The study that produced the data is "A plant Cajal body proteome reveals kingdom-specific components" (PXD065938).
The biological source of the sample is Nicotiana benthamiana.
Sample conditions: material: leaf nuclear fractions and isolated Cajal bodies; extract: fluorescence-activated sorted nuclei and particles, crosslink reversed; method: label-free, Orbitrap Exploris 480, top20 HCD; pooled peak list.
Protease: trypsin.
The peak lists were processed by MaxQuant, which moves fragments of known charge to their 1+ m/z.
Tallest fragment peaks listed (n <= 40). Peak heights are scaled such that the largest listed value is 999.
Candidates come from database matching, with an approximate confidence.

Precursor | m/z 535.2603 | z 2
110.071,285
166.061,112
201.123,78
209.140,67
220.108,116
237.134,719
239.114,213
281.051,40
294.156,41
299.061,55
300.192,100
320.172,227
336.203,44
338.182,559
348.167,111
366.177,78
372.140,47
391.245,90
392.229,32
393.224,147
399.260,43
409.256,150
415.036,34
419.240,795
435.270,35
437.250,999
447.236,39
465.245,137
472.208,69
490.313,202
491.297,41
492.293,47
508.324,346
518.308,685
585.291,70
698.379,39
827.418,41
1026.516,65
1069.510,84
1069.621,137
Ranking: no peptide assigned
Observed mass: 1068.506 Da